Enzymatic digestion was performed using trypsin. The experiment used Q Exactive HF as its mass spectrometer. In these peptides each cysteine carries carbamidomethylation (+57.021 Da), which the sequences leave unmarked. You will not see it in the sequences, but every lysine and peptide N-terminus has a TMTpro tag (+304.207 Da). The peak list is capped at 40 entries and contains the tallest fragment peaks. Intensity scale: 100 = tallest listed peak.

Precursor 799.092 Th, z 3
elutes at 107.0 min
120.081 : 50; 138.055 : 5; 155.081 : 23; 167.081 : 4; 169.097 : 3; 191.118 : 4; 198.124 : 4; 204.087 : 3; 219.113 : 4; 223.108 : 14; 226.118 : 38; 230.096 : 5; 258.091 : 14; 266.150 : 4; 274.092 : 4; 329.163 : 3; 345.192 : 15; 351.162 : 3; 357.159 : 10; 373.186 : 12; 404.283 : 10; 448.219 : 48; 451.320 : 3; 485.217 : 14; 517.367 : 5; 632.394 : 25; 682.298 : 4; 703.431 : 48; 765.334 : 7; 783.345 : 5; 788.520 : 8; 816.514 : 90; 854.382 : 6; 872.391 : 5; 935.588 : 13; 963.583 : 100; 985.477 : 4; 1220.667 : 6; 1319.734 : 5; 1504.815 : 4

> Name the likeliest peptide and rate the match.
#1 VLDALFPCVQGGTTAIPGAFG: 99%

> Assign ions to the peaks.
y2 at 223.11 | y4 at 351.16 | y5 at 448.22 | b1 at 404.28 | b2 at 517.37 | b3 at 632.39 | b4 at 703.43 | b5 at 816.51 | b6 at 963.58 | b8 at 1220.67 | b9 at 1319.73 | b11 at 1504.82 | a5 at 788.52 | a6 at 935.59 | int. PG at 155.08 | int. AF-CO at 191.12 | int. AF at 219.11 | int. PGA at 226.12 | int. PC-CO at 230.10 | int. PC at 258.09 | int. PCV at 357.16 | int. PGAF at 373.19 | int. PCVQ at 485.22 | imm F at 120.08

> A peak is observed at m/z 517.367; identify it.
The identity of the m/z 517.367 peak is b2: the first 2 residues (VL), charge 1+.

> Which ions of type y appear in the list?
y2, y4 and y5.

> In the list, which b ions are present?
b1, b2, b3, b4, b5, b6, b8, b9 and b11.

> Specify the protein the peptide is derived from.
V-type proton ATPase catalytic subunit A (Atp6v1a, A0A1W2Q641), residues 279 to 299.